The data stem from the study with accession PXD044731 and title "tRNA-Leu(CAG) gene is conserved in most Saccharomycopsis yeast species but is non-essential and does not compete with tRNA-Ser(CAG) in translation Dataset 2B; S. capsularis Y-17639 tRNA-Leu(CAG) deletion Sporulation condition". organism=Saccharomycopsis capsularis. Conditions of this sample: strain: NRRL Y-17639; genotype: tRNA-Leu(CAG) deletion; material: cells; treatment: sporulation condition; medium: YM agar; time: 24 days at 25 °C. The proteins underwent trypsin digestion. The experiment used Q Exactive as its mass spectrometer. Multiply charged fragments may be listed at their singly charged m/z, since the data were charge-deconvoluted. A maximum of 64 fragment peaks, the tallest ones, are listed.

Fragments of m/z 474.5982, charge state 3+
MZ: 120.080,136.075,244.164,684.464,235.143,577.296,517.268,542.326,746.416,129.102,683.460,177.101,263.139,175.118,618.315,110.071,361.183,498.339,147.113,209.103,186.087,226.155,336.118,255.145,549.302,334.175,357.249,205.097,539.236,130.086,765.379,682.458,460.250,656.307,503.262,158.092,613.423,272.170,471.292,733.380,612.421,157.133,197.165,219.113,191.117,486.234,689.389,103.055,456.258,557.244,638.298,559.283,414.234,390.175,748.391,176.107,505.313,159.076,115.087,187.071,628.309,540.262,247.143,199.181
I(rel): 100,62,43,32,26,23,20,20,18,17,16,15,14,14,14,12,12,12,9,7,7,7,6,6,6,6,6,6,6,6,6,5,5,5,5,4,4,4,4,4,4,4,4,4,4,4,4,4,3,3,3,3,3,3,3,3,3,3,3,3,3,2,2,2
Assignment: KLN(deam)GYVGFANLPK
Probability correct: 0.95
Mods: deamidation on N3; Theoretical neutral mass: 1420.7715 Da; Precursor error: +0.9 ppm; Matched intensity: 63%; Cleavages seen: 9 of 12; From protein: Septin (DASC09_051710, A0AAV5QTF7); Position in protein: 62-74; Observed mass: 1420.773 Da; Residues the ladder does not order: K1-G4
Peak annotations: y1 +K = 147.11, y2 +P = 244.16, y3 +L = 357.25, y4 +N = 471.29, y5 +A = 542.33, y6 +F = 689.39, y7 +G = 746.42, b4 = 414.23, b5 +Y = 577.30, b7 +VG = 733.38, y1-H2O = 129.10, y1-NH3 = 130.09, y2-H2O = 226.16, b5-H2O = 559.28, a5 = 549.30, AN-CO internal = 158.09, GF-CO internal = 177.10, AN internal = 186.09, FA-CO internal = 191.12, GF internal = 205.10, FA internal = 219.11, YV-CO internal = 235.14, YV internal = 263.14, N(deam)GY internal = 336.12, GFAN internal = 390.18, Imm-F = 120.08, Imm-Y = 136.08